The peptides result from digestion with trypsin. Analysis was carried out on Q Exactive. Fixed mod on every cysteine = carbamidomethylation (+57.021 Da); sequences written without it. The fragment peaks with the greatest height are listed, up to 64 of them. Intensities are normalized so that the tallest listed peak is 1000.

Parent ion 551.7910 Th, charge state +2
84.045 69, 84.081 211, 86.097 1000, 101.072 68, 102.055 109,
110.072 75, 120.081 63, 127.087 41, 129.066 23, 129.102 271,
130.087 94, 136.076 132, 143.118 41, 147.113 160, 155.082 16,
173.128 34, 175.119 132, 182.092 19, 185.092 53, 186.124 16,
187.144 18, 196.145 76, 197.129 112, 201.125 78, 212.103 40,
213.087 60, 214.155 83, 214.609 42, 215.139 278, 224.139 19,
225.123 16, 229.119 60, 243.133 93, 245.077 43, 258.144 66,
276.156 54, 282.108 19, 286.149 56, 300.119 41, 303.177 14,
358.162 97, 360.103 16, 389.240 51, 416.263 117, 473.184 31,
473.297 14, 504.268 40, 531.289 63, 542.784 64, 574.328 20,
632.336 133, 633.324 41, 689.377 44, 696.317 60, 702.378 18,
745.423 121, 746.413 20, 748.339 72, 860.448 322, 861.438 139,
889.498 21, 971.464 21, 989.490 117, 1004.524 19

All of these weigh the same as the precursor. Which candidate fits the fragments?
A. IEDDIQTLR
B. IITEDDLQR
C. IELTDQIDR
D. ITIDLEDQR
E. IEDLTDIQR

The answer is E.

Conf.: firm, 99%
What each peak is: 84.05 [imm(E-H2O)], 86.10 [imm(L/I)], 101.07 [imm(Q)], 102.06 [imm(E)], 175.12 [y1], 201.13 [int. DL-CO], 215.14 [a2], 225.12 [b2-H2O], 229.12 [int. DL], 243.13 [b2], 245.08 [int. ED], 286.15 [y2-NH3], 303.18 [y2], 358.16 [b3], 416.26 [y3], 531.29 [y4], 542.78 [parent-H2O²⁺], 632.34 [y5], 745.42 [y6], 860.45 [y7], 989.49 [y8]